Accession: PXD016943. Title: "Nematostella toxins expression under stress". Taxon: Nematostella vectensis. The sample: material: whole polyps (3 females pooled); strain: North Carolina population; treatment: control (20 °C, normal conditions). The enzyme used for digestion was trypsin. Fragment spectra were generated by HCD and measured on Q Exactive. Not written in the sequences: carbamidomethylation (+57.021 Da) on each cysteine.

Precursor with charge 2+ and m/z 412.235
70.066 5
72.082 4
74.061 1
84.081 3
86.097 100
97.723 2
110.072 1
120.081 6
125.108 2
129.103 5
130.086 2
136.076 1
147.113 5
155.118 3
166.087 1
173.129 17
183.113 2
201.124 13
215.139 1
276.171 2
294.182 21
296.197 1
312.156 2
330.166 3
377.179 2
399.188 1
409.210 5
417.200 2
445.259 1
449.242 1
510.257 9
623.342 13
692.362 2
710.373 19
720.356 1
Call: LSLTDFK
Confidence in the match: 99%
Elemental formula: C38H62N8O12; Monoisotopic mass: 822.4487 Da; Explained intensity: 90%; Cleavages seen: 6 of 6; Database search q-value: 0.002; Species: Nematostella vectensis; Peptide ends: one end was not made by the enzyme; Residues whose order the peaks leave open: none
Peak identities:
70.066 5 [unassigned]
72.082 4 [unassigned]
74.061 1 [Imm-T]
84.081 3 [Imm-K-NH3]
86.097 100 [Imm-L/I]
97.723 2 [unassigned]
110.072 1 [unassigned]
120.081 6 [Imm-F]
125.108 2 [unassigned]
129.103 5 [y1-H2O]
130.086 2 [y1-NH3]
136.076 1 [unassigned]
147.113 5 [y1]
155.118 3 [unassigned]
166.087 1 [unassigned]
173.129 17 [a2]
183.113 2 [b2-H2O]
201.124 13 [b2]
215.139 1 [int. LT]
276.171 2 [y2-H2O]
294.182 21 [y2]
296.197 1 [b3-H2O]
312.156 2 [int. LTD-H2O]
330.166 3 [int. LTD]
377.179 2 [unassigned]
399.188 1 [unassigned]
409.210 5 [y3]
417.200 2 [int. SLTD]
445.259 1 [unassigned]
449.242 1 [unassigned]
510.257 9 [y4]
623.342 13 [y5]
692.362 2 [y6-H2O]
710.373 19 [y6]
720.356 1 [unassigned]